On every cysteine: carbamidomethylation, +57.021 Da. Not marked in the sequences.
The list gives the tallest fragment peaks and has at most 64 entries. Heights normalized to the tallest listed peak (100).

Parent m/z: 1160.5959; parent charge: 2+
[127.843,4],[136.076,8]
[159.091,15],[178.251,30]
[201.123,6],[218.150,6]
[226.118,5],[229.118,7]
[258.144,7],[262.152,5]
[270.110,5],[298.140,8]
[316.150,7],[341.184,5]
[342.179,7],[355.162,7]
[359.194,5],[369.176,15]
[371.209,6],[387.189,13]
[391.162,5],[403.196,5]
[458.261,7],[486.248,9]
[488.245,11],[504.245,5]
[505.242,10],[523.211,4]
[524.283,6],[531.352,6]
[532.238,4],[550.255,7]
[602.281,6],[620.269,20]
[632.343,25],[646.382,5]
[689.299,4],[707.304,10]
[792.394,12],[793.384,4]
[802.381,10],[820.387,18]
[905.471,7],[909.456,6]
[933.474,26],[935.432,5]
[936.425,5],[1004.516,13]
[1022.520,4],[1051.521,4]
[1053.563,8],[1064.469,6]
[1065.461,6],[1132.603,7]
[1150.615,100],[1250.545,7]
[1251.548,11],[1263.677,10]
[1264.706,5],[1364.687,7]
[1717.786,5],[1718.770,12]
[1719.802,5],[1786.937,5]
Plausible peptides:
* VESAVYSGYTIPPFYDSLIAK [99%]
Mods: none | Calculated mass: 2319.1675 Da | Mass error: +4.2 ppm | Intensity explained: 51% | Bonds covered: 12 of 20 | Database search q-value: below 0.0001 | Measured neutral mass: 2319.177 Da | Order not shown by the fragments: V1-E2, Y6-G8, Y9-T10, F14-Y15, S17-I19, A20-K21
Peak assignments: y10 1150.615, y11(2+) 632.343, PPFYD internal 620.269, b4-H2O 369.176, b4 387.189, y11 1263.677, PPFYDS internal 707.304, PPFY internal 505.242, b5 486.248, b3-H2O 298.140, Y immonium 136.076, y9 1053.563, b3 316.150, SAV internal 258.144, y10-H2O 1132.603, b13 1364.687, b2 229.118, PPF internal 342.179, a5 458.261, a2 201.123, y2 218.150, y5 531.352, y16-NH3(2+) 909.456, a4 359.194, y6 646.382, b8 793.384
Probably co-isolated: GLGEMNPEQLWETTMNPESR (2+), giving y2 262.152, y4 488.245, y8 935.432, y9 1064.469, y10 1250.545, y14 1717.786

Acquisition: Organism of origin: Moorella thermoacetica ATCC 39073. Sample details: strain: ATCC 39073. Protease used: trypsin. Note that the data were acquired on Orbitrap Fusion Lumos with HCD fragmentation.